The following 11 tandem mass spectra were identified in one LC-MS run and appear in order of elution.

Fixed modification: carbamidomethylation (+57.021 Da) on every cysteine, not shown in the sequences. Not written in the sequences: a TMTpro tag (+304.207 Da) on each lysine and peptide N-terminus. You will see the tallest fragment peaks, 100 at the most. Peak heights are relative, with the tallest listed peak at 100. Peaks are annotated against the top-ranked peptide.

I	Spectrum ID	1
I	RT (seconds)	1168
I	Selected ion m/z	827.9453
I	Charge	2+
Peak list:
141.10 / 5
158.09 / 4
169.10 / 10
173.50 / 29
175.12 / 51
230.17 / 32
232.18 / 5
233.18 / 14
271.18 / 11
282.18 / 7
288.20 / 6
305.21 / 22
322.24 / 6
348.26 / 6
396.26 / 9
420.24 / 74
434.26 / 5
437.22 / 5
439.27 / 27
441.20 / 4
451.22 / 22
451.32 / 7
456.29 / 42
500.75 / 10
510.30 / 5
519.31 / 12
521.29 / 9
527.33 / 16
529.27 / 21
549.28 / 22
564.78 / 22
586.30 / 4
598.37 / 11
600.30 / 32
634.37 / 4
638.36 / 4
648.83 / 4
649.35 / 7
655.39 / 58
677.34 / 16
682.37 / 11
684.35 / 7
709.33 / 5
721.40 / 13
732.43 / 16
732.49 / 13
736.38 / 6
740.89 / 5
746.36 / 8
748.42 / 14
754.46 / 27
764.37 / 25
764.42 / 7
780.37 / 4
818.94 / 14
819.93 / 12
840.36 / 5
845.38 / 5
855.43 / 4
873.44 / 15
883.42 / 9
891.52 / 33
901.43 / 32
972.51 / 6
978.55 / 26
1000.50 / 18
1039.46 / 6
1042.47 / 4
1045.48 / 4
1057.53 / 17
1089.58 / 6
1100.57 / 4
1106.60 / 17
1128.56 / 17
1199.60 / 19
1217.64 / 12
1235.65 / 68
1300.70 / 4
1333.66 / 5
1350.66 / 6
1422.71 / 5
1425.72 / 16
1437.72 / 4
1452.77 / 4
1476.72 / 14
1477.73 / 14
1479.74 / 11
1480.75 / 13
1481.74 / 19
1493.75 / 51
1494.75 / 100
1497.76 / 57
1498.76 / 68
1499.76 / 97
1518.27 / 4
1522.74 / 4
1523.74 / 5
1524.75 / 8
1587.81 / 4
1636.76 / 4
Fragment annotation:
175.12 y1
288.20 y2
456.29 y4
527.33 y5
598.37 y6
655.39 y7
754.46 y8
891.52 y9
978.55 y10
1106.60 y11
1235.65 y12
420.24 b1
549.28 b2
677.34 b3
764.37 b4
901.43 b5
1000.50 b6
500.75 b6++
1057.53 b7
529.27 b7++
1128.56 b8
564.78 b8++
1199.60 b9
600.30 b9++
648.83 b10++
684.35 b11++
740.89 b12++
158.09 y1-NH3
271.18 y2-NH3
439.27 y4-NH3
510.30 y5-NH3
638.36 y7-NH3
1089.58 y11-NH3
1217.64 y12-H2O
746.36 b4-H2O
883.42 b5-H2O
1350.66 b11-NH3
521.29 a2
649.35 a3
736.38 a4
873.44 a5
972.51 a6
1100.57 a8
818.94 p-H2O++
141.10 int(AP-CO)
169.10 int(AP)
282.18 int(PAL)
305.21 intact tag
Putative IDs:
#1 DEQSHVGAAPALR (0.99)
Elemental formula: C64[13C]7H116N20[15N]2O23 | Mass error: +0.1 ppm | Order taken from the database: none

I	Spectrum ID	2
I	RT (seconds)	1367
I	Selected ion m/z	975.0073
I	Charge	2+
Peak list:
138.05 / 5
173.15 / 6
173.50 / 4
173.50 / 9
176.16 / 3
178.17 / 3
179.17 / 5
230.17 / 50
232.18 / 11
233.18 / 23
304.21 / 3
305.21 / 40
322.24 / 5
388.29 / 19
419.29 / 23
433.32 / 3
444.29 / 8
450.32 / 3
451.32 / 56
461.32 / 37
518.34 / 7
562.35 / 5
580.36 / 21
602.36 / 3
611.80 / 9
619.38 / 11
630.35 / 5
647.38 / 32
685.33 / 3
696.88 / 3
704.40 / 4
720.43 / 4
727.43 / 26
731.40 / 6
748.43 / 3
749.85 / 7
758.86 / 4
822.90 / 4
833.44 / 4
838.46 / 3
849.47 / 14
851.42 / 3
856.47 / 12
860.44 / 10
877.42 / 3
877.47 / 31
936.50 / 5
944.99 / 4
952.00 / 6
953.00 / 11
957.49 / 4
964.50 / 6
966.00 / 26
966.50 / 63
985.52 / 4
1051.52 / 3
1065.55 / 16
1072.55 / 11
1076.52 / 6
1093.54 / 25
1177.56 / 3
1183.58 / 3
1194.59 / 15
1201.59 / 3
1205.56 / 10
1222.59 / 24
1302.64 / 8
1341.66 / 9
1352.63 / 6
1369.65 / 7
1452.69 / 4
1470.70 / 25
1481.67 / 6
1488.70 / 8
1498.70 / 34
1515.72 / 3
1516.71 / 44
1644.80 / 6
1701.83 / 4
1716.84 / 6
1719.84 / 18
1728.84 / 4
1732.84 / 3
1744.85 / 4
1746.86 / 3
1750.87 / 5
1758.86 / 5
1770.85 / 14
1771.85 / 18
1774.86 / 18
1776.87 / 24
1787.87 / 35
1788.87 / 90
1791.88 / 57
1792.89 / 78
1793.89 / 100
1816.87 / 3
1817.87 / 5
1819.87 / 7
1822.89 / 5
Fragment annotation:
451.32 y1
580.36 y2
727.43 y3
856.47 y4
985.52 y5
1072.55 y6
1201.59 y7
1302.64 y8
1488.70 y10
461.32 b1
518.34 b2
647.38 b3
748.43 b4
877.47 b5
964.50 b6
1093.54 b7
1222.59 b8
611.80 b8++
1369.65 b9
685.33 b9++
1498.70 b10
749.85 b10++
562.35 y2-H2O
838.46 y4-H2O
1183.58 y7-H2O
1470.70 y10-H2O
630.35 b3-NH3
731.40 b4-NH3
860.44 b5-NH3
1076.52 b7-NH3
1205.56 b8-NH3
1352.63 b9-NH3
1481.67 b10-NH3
433.32 a1
619.38 a3
720.43 a4
849.47 a5
936.50 a6
1065.55 a7
1194.59 a8
1341.66 a9
966.00 p-H2O++
966.50 p-NH3++
305.21 intact tag
Putative IDs:
#1 RGETESEEFEK (0.99)
Elemental formula: C71[13C]14H135N17[15N]4O30 | Mass error: -1.8 ppm | Order taken from the database: none

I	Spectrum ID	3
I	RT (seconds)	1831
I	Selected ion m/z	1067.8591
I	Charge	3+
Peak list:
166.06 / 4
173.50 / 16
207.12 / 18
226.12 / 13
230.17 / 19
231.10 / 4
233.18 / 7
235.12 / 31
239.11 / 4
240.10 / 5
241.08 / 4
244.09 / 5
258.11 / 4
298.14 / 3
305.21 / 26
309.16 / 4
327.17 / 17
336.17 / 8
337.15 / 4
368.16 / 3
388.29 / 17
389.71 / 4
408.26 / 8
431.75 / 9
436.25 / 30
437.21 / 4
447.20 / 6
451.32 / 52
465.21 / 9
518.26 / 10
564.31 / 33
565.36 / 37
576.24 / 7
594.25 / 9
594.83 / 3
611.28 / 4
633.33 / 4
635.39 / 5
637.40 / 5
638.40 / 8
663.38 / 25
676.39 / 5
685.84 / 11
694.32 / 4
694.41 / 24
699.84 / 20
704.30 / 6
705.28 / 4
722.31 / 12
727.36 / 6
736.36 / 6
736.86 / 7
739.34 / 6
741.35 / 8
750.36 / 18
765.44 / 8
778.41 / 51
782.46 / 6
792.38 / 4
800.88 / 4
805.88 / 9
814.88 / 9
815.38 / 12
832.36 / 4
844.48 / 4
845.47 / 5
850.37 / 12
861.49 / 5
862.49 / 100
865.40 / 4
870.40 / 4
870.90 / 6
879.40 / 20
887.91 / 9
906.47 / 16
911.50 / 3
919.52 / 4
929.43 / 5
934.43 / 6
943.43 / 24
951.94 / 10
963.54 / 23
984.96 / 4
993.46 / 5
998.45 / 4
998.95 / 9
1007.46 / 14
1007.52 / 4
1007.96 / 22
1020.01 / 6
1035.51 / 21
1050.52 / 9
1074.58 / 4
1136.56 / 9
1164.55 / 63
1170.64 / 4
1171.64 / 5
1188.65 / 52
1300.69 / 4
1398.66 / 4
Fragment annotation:
451.32 y1
565.36 y2
694.41 y3
765.44 y4
862.49 y5
431.75 y5++
963.54 y6
1188.65 y8
594.83 y8++
436.25 b1
564.31 b2
663.38 b3
778.41 b4
906.47 b5
1035.51 b6
1164.55 b7
1398.66 b9
699.84 b9++
750.36 b10++
814.88 b11++
879.40 b12++
943.43 b13++
1007.46 b14++
676.39 y3-H2O
844.48 y5-H2O
845.47 y5-NH3
1074.58 y7-NH3
1170.64 y8-H2O
741.35 b10-H2O++
805.88 b11-H2O++
870.40 b12-H2O++
934.43 b13-H2O++
998.45 b14-H2O++
998.95 b14-NH3++
408.26 a1
635.39 a3
1007.52 a6
1136.56 a7
207.12 int(PH-CO)
226.12 int(QP)
231.10 int(TE)
235.12 int(PH)
239.11 int(HT)
240.10 int(QE-H2O)
244.09 int(DQ)
258.11 int(QE)
298.14 int(PAE)
309.16 int(PQT-H2O)
327.17 int(PQT)
336.17 int(PHT)
368.16 int(HTE)
465.21 int(EPHT)
594.25 int(PHTEE)
722.31 int(PHTEEQ)
305.21 intact tag
815.38 b11++ M+1
870.90 b12-H2O++ M+1
1007.96 b14++ M+1
1171.64 y8-H2O M+1
Putative IDs:
#1 MQVDQEEPHTEEQQPQTPAENK (0.99)
Elemental formula: C122[13C]14H215N33[15N]4O49S | Mass error: +0.4 ppm | Order taken from the database: P8-H9, P15-Q16

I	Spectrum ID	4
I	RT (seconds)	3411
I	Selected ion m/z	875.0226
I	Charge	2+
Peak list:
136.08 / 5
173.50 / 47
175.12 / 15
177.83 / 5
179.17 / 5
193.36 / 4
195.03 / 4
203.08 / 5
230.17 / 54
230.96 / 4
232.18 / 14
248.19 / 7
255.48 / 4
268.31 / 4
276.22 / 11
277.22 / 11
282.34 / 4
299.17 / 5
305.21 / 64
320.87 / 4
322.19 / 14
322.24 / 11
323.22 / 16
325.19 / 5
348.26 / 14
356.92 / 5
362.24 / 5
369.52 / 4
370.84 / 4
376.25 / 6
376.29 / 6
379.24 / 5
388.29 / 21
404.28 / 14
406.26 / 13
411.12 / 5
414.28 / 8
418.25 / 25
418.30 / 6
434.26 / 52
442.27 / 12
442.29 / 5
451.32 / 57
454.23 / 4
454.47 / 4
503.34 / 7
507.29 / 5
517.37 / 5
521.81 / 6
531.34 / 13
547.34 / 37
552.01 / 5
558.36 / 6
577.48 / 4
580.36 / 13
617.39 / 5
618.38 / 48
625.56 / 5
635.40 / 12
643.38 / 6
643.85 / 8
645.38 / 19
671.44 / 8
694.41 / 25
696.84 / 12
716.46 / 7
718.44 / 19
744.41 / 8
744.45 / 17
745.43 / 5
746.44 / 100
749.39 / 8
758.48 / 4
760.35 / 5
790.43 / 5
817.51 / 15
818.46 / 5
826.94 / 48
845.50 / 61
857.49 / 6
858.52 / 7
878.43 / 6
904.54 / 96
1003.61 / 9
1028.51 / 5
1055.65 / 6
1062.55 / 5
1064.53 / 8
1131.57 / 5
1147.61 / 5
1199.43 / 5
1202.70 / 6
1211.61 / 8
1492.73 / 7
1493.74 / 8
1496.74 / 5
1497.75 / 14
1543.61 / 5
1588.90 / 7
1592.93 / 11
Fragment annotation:
451.32 y1
580.36 y2
694.41 y3
904.54 y5
1003.61 y6
1202.70 y8
434.26 b1
547.34 b2
618.38 b3
746.44 b4
845.50 b5
1055.65 b7
406.26 a1
718.44 a4
817.51 a5
299.17 int(AQV)
325.19 int(QVP)
454.23 int(PINE)
305.21 intact tag
Putative IDs:
#1 ELAQVPINEK (0.99)
Elemental formula: C66[13C]14H135N15[15N]4O23 | Mass error: -1.3 ppm | Order taken from the database: P6-I7

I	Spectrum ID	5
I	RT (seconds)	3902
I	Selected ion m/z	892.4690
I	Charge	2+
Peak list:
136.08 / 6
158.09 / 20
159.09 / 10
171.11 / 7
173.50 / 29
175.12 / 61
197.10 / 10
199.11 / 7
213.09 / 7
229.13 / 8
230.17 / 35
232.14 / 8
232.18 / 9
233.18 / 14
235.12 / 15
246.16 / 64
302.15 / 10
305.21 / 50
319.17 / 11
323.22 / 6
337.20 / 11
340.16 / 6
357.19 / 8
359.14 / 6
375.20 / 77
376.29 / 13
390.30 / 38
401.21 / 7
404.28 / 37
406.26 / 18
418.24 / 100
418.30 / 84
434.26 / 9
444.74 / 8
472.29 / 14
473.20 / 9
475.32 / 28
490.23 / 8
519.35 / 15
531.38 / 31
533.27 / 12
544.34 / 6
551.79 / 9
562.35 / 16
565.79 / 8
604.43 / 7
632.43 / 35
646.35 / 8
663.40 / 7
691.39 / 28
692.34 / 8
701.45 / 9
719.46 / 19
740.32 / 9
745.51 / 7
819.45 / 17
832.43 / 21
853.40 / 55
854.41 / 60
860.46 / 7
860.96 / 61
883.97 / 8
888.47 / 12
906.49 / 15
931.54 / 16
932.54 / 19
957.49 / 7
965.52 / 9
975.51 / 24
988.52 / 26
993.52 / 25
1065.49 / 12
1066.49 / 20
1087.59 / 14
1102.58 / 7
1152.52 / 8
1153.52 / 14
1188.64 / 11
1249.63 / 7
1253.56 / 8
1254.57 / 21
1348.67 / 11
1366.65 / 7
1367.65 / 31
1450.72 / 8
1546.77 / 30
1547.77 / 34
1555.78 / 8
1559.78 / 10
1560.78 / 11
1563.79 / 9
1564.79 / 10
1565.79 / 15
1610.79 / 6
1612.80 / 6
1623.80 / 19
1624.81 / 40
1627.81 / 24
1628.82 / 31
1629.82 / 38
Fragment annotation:
175.12 y1
246.16 y2
375.20 y3
490.23 y4
740.32 y6
853.40 y7
1065.49 y9
1152.52 y10
1253.56 y11
1366.65 y12
418.30 b1
531.38 b2
632.43 b3
719.46 b4
931.54 b6
158.09 y1-NH3
229.13 y2-NH3
357.19 y3-H2O
473.20 y4-NH3
701.45 b4-H2O
390.30 a1
604.43 a3
883.97 p-NH3++
136.08 Y immonium
305.21 intact tag
854.41 y7 M+1
932.54 b6 M+1
Putative IDs:
#1 LLTSPDISYDEAR (0.99)
Elemental formula: C72[13C]7H127N17[15N]2O27 | Mass error: -5.0 ppm | Order taken from the database: P5-D6, S8-Y9

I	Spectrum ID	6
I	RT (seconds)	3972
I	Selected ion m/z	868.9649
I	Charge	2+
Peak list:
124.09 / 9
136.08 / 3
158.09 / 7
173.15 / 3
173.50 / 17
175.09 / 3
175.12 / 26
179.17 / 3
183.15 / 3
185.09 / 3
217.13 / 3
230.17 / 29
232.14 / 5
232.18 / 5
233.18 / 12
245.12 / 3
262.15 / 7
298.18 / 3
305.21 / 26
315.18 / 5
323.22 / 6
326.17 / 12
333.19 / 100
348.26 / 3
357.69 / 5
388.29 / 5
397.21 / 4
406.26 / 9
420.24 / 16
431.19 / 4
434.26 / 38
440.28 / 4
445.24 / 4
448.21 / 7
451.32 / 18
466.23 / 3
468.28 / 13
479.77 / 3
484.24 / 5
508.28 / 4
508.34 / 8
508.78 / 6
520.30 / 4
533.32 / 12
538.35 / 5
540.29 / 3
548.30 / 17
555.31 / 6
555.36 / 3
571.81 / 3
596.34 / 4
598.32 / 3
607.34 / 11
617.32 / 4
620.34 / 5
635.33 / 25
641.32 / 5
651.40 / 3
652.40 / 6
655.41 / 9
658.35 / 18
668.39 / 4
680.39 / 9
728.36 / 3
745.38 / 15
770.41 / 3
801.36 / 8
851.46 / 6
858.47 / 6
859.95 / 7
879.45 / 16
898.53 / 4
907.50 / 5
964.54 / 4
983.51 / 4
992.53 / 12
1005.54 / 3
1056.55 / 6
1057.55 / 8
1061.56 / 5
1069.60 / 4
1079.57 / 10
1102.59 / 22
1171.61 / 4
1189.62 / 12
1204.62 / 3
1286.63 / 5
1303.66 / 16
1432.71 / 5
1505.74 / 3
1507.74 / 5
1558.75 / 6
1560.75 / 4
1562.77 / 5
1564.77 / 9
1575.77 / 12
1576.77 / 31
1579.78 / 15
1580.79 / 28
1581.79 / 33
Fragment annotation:
175.12 y1
262.15 y2
333.19 y3
448.21 y4
658.35 y6
745.38 y7
858.47 y8
1005.54 y9
1102.59 y10
1189.62 y11
1303.66 y12
434.26 b1
548.30 b2
635.33 b3
879.45 b5
992.53 b6
1079.57 b7
158.09 y1-NH3
245.12 y2-NH3
315.18 y3-H2O
431.19 y4-NH3
641.32 y6-NH3
728.36 y7-NH3
1171.61 y11-H2O
1286.63 y12-NH3
617.32 b3-H2O
1061.56 b7-H2O
406.26 a1
520.30 a2
607.34 a3
851.46 a5
964.54 a6
859.95 p-H2O++
185.09 int(SP)
298.18 int(LSP)
326.17 int(PLD)
397.21 int(PLDA)
445.24 int(SPFL)
484.24 int(PLDAS)
305.21 intact tag
Putative IDs:
#1 ENSPFLSPLDASR (0.90)
Elemental formula: C70[13C]7H122N18[15N]2O25 | Mass error: +5.0 ppm | Order taken from the database: P8-L9

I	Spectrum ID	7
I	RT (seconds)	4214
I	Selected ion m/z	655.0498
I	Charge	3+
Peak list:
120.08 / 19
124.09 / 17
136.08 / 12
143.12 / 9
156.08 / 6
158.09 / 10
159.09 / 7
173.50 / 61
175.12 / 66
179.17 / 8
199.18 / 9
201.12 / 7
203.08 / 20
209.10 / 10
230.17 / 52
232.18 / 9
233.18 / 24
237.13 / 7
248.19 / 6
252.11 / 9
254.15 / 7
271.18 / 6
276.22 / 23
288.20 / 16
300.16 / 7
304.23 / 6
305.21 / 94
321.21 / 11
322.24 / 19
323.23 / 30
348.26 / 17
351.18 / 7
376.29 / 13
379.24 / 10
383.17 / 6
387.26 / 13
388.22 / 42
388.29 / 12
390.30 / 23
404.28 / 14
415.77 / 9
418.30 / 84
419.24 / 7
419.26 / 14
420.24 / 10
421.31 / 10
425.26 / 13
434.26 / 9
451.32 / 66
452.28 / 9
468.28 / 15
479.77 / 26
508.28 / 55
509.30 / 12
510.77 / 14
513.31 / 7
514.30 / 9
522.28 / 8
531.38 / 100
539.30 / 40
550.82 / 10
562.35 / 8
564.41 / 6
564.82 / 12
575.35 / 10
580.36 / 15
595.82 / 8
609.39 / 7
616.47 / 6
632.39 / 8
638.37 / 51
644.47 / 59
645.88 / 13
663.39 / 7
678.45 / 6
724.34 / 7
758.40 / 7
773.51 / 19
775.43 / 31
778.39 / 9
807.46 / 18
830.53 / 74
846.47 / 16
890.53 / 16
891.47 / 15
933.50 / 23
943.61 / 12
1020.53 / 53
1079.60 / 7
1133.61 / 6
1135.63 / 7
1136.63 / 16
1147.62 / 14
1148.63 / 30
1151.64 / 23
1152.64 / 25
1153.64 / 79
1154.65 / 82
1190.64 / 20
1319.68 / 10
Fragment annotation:
175.12 y1
288.20 y2
425.26 y3
539.30 y4
638.37 y5
775.43 y6
388.22 y6++
846.47 y7
933.50 y8
1020.53 y9
510.77 y9++
1133.61 y10
1190.64 y11
595.82 y11++
1319.68 y12
418.30 b1
531.38 b2
644.47 b3
773.51 b4
830.53 b5
943.61 b6
663.39 b10++
158.09 y1-NH3
271.18 y2-NH3
522.28 y4-NH3
758.40 y6-NH3
390.30 a1
616.47 a3
300.16 int(LEG)
351.18 int(HVN)
383.17 int(SSAH)
305.21 intact tag
Putative IDs:
#1 LLLEGISSAHVNHLR (0.99)
Elemental formula: C81[13C]7H148N24[15N]2O24 | Mass error: -3.0 ppm | Order taken from the database: none

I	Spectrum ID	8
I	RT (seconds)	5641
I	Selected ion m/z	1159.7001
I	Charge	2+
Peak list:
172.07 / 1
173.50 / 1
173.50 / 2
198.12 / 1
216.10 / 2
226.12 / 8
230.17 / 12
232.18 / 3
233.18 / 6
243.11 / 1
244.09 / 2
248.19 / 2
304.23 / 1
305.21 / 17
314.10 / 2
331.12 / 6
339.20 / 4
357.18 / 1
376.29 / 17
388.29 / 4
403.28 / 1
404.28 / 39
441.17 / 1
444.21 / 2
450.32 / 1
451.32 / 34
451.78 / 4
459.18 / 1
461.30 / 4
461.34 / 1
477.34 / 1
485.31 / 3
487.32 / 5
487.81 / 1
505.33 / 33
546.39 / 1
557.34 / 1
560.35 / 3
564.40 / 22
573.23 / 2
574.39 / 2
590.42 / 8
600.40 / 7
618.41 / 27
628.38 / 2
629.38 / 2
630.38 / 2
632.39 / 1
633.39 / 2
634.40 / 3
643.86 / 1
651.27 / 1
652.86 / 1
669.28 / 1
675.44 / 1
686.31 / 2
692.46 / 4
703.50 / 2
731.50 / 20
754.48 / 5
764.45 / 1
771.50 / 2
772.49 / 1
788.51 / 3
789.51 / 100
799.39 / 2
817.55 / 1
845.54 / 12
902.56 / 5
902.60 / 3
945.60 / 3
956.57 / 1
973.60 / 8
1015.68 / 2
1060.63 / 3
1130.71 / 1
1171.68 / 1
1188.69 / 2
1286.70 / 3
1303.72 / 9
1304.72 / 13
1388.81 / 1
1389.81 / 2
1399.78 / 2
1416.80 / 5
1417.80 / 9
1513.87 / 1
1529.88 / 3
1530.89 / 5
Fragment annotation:
451.32 y1
564.40 y2
692.46 y3
789.51 y4
902.60 y5
1015.68 y6
1130.71 y7
404.28 b1
505.33 b2
618.41 b3
731.50 b4
845.54 b5
902.56 b6
973.60 b7
1060.63 b8
1188.69 b9
1303.72 b10
1416.80 b11
1529.88 b12
546.39 y2-H2O
675.44 y3-NH3
771.50 y4-H2O
772.49 y4-NH3
487.32 b2-H2O
600.40 b3-H2O
956.57 b7-NH3
1286.70 b10-NH3
1399.78 b11-NH3
376.29 a1
477.34 a2
590.42 a3
703.50 a4
817.55 a5
945.60 a7
1388.81 a11
172.07 int(NG)
198.12 int(PQ-CO)
216.10 int(SQ)
226.12 int(PQ)
243.11 int(NGA)
244.09 int(QD)
331.12 int(SQD)
339.20 int(IPQ)
357.18 int(QDL)
444.21 int(SQDL)
305.21 intact tag
1304.72 b10 M+1
1389.81 a11 M+1
1417.80 b11 M+1
Putative IDs:
#1 VTILNGASQDLIPQLK (0.99)
Elemental formula: C92[13C]14H182N22[15N]4O30 | Mass error: -0.4 ppm | Order taken from the database: none

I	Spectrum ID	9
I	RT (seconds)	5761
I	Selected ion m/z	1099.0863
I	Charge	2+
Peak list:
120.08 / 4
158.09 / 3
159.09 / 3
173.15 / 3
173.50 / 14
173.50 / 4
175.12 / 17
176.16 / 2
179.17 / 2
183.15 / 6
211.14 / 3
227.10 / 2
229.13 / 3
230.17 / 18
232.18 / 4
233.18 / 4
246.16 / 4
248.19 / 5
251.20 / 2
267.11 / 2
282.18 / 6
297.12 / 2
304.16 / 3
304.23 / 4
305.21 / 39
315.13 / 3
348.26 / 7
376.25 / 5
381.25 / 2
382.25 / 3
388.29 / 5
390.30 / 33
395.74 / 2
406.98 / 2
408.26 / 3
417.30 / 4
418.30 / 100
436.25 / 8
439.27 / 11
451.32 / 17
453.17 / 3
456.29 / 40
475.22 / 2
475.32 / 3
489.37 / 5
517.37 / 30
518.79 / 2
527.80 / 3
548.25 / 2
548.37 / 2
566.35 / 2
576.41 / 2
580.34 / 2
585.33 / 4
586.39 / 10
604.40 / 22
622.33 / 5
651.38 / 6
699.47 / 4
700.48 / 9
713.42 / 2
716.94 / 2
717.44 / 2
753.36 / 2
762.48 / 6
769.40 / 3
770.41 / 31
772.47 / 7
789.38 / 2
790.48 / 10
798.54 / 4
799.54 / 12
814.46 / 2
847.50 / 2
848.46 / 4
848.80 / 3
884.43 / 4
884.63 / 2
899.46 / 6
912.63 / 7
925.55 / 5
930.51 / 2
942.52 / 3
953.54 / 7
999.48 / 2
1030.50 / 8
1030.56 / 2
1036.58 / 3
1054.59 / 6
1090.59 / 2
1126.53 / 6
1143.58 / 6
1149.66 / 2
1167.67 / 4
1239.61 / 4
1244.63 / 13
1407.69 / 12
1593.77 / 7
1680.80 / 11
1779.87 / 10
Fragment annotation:
175.12 y1
246.16 y2
456.29 y4
585.33 y5
770.41 y7
899.46 y8
1030.50 y9
1143.58 y10
1244.63 y11
1407.69 y12
1593.77 y13
1680.80 y14
1779.87 y15
418.30 b1
517.37 b2
604.40 b3
790.48 b4
953.54 b5
1054.59 b6
1167.67 b7
158.09 y1-NH3
229.13 y2-NH3
439.27 y4-NH3
586.39 b3-H2O
772.47 b4-H2O
1036.58 b6-H2O
1149.66 b7-H2O
390.30 a1
489.37 a2
576.41 a3
762.48 a4
925.55 a5
183.15 int(PI-CO)
211.14 int(PI)
227.10 int(EP)
282.18 int(PIA)
297.12 int(EGQ-H2O)
315.13 int(EGQ)
475.22 int(TLME)
159.09 W immonium
305.21 intact tag
Putative IDs:
#1 LVSWYTLMEGQEPIAR (0.99)
Elemental formula: C94[13C]7H158N22[15N]2O28S | Mass error: +0.3 ppm | Order taken from the database: G10-Q11, P13-I14

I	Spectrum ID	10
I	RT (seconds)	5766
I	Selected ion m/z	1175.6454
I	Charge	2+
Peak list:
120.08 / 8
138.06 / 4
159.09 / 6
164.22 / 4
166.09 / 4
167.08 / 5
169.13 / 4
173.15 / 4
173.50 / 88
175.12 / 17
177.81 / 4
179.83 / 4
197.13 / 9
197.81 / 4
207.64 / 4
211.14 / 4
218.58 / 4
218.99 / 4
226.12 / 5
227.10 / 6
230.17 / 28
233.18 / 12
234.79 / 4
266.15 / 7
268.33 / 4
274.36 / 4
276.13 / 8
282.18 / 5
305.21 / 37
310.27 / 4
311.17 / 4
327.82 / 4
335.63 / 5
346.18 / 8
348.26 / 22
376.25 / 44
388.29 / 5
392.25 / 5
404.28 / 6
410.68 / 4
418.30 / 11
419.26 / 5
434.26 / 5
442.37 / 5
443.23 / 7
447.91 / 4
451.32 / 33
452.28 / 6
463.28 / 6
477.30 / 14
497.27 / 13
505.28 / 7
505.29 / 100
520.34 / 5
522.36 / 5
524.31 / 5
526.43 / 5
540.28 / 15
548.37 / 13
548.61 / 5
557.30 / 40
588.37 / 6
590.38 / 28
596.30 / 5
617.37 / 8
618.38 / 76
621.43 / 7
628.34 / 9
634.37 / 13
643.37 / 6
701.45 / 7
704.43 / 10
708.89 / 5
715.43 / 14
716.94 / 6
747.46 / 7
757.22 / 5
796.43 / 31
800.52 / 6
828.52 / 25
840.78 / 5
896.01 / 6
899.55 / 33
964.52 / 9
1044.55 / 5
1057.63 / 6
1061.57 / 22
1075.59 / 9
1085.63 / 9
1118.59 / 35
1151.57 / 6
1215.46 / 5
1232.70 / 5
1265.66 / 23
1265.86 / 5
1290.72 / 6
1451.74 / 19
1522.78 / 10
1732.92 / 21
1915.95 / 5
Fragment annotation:
175.12 y1
557.30 y5
628.34 y6
796.43 y8
964.52 y10
1061.57 y11
1118.59 y12
1265.66 y13
1451.74 y14
1522.78 y15
1732.92 y17
376.25 b1
505.29 b2
618.38 b3
715.43 b4
828.52 b5
899.55 b6
1085.63 b7
1232.70 b8
346.18 y3-NH3
443.23 y4-NH3
540.28 y5-NH3
1044.55 y11-NH3
348.26 a1
477.30 a2
590.38 a3
800.52 a5
1057.63 a7
211.14 int(LP)
266.15 int(PPA)
282.18 int(PLA)
311.17 int(APAA)
505.28 int(PPAPAA)
120.08 F immonium
159.09 W immonium
305.21 intact tag
Putative IDs:
#1 AELPLAWFGPPAPAAPPSTR (0.99)
Elemental formula: C105[13C]7H169N25[15N]2O28 | Mass error: -1.8 ppm | Order taken from the database: P11-A12, P13-A14, P16-T19

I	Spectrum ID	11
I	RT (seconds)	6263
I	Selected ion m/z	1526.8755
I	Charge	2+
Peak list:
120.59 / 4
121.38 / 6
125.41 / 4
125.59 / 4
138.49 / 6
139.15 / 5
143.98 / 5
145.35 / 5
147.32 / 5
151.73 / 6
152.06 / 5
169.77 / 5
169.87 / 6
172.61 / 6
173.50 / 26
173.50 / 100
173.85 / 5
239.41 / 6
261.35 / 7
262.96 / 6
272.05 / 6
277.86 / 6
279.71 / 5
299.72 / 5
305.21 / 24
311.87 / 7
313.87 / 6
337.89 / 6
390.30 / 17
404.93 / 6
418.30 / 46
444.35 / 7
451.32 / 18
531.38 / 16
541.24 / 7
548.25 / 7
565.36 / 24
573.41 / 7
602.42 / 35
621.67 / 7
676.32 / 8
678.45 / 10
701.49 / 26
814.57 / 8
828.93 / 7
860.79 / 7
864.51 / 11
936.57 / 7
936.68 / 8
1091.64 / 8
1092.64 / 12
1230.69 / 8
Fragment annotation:
451.32 y1
565.36 y2
678.45 y3
864.51 y5
1091.64 y8
418.30 b1
531.38 b2
602.42 b3
701.49 b4
814.57 b5
1230.69 b9
390.30 a1
305.21 intact tag
Putative IDs:
#1 LIAVIGDEDTVTGFLLGGIGELNK (0.90)
Elemental formula: C126[13C]14H232N28[15N]4O42 | Mass error: +0.4 ppm | Order taken from the database: G6-D9, T10-L16, G17-I19, G20-E21

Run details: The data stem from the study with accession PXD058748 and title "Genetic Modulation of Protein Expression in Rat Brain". The origin of the sample is Rattus norvegicus. Whole brain lysed in urea, Lys-C and trypsin digestion, 11-plex or 16-plex TMT labelling, offline basic reversed-phase fractionation, acidic LC-MS/MS on Orbitrap Fusion. Proteins were cut into peptides with trypsin. Acquired on Orbitrap Fusion with HCD.